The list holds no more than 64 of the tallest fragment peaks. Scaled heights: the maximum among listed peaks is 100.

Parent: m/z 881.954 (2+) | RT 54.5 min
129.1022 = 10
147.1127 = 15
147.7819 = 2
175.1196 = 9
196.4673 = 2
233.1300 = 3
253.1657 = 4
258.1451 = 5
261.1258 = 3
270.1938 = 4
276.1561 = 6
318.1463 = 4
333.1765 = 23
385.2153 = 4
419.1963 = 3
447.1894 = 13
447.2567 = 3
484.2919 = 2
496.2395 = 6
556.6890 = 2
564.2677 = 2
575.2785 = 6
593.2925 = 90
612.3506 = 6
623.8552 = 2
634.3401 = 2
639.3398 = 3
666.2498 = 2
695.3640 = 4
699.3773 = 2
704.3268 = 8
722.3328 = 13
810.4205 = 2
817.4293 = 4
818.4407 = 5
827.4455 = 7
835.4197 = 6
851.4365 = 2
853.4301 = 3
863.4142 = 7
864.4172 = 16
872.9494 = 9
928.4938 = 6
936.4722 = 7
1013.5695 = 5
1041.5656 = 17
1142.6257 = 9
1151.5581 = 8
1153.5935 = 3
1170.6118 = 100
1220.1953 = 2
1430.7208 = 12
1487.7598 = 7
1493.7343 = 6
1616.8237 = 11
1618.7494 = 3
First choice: LRDVQSQTLEPYGEK
Est. probability: 99%
Modified residues: none
Chemical formula: C76H123N21O27
Calculated monoisotopic mass: 1761.8897 Da
Ion assignments:
y1-H2O: 129.1022
y1: 147.1127
internal PY-CO: 233.1300
b2-NH3: 253.1657
y2-H2O: 258.1451
internal PY: 261.1258
b2: 270.1938
y2: 276.1561
internal PYG: 318.1463
y3: 333.1765
b3: 385.2153
internal EPYG: 447.1894
b4: 484.2919
y4: 496.2395
y5-H2O: 575.2785
y5: 593.2925
b5: 612.3506
b11++: 634.3401
b6: 699.3773
y6-H2O: 704.3268
y6: 722.3328
b7-NH3: 810.4205
b7: 827.4455
y7: 835.4197
precursor-H2O++: 872.9494
b8: 928.4938
y8: 936.4722
a9: 1013.5695
b9: 1041.5656
y10: 1151.5581
b10-NH3: 1153.5935
b10: 1170.6118
b12: 1430.7208
b13: 1487.7598
y13: 1493.7343
b14: 1616.8237

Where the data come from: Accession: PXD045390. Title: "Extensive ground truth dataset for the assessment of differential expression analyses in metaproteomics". The enzyme used for digestion was trypsin. Fragmentation was carried out by HCD, with Orbitrap Exploris 480 as the instrument.